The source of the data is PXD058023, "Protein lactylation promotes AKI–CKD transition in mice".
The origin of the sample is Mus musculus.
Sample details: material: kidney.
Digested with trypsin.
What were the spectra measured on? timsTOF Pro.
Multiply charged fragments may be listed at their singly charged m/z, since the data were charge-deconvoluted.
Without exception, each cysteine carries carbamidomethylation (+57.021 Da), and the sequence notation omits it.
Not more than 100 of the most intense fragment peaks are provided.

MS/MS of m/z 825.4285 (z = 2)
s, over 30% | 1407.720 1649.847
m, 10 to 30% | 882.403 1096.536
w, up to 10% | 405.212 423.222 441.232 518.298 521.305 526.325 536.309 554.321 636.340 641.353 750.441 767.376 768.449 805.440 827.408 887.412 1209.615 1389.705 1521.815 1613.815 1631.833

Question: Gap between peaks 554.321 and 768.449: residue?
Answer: For a gap of 214.128, the match is lysine (K) with hydroxyisobutyrylation, with residue mass 214.132.

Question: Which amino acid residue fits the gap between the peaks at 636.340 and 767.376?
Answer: The peaks are 131.036 apart, matching methionine (M) with residue mass 131.040.

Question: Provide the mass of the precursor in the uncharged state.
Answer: Take the m/z, subtract 1.00728, multiply what remains by 2, and you get 1648.842 Da.

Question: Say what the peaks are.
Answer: 521.305 = y4, 636.340 = y5 +D, 767.376 = y6 +M, 882.403 = y7 +D, 1096.536 = y8 +K(hib), 1209.615 = y9 +L, 1407.720 = y11 +PT, 441.232 = b4, 554.321 = b5 +L, 768.449 = b6 +K(hib), 1389.705 = b11, 423.222 = b4-H2O, 536.309 = b5-H2O, 750.441 = b6-H2O, 526.325 = a5, 1649.847 = prec, 641.353 = PTLK(hib)D internal

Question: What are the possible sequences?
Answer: ELPTLK(hib)DMDFLNK (confidence 90%)

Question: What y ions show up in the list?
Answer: y4, y5, y6, y7, y8, y9 and y11.